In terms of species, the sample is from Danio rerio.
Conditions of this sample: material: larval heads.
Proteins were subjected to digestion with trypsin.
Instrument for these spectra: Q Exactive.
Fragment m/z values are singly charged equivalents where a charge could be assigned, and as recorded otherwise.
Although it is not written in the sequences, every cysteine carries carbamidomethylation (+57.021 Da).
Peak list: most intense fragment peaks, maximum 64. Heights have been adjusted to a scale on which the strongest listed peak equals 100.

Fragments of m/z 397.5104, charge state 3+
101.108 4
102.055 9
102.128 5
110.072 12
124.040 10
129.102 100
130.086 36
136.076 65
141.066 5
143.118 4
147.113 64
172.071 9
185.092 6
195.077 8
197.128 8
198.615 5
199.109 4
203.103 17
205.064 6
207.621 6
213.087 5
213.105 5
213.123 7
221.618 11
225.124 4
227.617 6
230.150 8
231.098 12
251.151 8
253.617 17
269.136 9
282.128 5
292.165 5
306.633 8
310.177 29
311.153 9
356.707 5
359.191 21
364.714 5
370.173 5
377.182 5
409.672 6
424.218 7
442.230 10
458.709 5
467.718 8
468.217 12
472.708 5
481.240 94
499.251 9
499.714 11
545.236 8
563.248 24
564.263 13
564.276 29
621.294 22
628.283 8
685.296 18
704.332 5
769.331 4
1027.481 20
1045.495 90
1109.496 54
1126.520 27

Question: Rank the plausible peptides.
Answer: KTEM[Oxidation]GM[Oxidation]GNYK 99%

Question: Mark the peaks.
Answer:
147.113: y(1)+
310.177: y(2)+
424.218: y(3)+
481.240: y(4)+
685.296: y(6)+
230.150: b(2)+
359.191: b(3)+
253.617: b(4)++
563.248: b(5)+
282.128: b(5)++
129.102: y(1)-H2O+
130.086: y(1)-NH3+
292.165: y(2)-H2O+
564.276: y(5)-CH4SO+
621.294: y(6)-CH4SO+
213.123: b(2)-NH3+
442.230: b(4)-CH4SO+
499.251: b(5)-CH4SO+
545.236: b(5)-H2O+
101.108: a(1)+
102.055: imm(E)
136.076: imm(Y)

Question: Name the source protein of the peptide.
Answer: Crystallin, beta B1,-like 2 (crybb1l2, A7E2K5), residues 24 to 33.

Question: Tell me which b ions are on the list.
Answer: b2, b3, b4 and b5.